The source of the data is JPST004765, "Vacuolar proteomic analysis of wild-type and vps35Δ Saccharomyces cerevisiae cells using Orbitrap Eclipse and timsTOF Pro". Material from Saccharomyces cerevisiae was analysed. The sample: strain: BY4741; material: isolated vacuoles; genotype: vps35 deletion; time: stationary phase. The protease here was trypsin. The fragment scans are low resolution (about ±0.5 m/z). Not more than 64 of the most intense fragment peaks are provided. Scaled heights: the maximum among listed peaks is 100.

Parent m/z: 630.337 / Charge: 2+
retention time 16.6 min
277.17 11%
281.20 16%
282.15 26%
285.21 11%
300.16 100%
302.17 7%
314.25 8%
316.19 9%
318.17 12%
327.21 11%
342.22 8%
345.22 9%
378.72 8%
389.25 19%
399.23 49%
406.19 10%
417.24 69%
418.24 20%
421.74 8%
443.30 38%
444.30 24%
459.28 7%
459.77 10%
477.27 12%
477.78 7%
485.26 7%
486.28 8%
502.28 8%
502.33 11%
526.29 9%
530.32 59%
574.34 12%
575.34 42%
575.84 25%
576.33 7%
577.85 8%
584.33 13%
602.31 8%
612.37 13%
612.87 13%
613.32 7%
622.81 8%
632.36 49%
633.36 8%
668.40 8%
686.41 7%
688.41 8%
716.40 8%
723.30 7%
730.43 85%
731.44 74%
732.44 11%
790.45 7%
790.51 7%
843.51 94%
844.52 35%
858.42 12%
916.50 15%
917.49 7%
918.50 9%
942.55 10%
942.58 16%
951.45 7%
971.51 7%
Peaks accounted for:
327.21  y3-H2O+
345.22  y3+
389.25  a4+
399.23  b4-H2O+
417.24  b4+
418.24  b4+ 13C
459.28  y4+
502.28  a5+
530.32  b5+
730.43  y6+
843.51  y7+
844.52  y7+ 13C
Sequences that fit:
- TDSIIDRNGLR | about even